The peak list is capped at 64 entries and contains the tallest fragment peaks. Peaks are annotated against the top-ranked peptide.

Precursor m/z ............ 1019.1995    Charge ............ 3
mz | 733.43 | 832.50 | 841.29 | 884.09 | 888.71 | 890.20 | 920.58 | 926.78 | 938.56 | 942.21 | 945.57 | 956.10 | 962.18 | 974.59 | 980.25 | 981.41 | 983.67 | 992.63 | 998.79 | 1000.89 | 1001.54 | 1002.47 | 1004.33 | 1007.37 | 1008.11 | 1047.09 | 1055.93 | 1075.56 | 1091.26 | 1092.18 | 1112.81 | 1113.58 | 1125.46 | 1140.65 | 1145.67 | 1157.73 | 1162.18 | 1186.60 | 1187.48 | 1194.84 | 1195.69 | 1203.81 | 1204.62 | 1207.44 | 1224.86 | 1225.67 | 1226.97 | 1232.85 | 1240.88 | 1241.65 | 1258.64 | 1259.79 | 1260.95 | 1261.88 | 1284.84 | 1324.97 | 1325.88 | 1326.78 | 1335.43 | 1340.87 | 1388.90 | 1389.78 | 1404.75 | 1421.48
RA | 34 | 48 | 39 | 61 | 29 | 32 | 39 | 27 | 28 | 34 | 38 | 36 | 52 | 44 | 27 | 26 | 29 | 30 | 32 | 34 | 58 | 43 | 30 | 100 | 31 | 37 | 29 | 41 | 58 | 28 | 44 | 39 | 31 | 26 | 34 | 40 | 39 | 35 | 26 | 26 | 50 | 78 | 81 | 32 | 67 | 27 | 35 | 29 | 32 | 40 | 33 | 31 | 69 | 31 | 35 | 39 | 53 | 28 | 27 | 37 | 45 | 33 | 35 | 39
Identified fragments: 733.43 (y6), 832.50 (y7 +V), 945.57 (y8 +I), 1258.64 (y11 +IEA), 1232.85 (b12), 1055.93 (b20²⁺), 1112.81 (b21²⁺ +I), 1162.18 (b22²⁺ +V), 1226.97 (b23²⁺ +E), 1404.75 (b26²⁺ +NLE), 956.10 (y17²⁺ or b18²⁺), 1145.67 (y10 or b11), 1259.79 (y11 13C)
First choice: ISTATSPITC[Propionamide]VSHTDLVIEAIVENLETK
Confidence in the match: unlikely, 30%

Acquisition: This sample is of Magallana gigas origin. Sample details: material: gill mitochondria; extract: phosphoprotein-enriched mitochondrial proteins. Protein digestion was performed with trypsin. For these spectra the fragmentation method was CID. The fragment scans are low resolution (about ±0.5 m/z).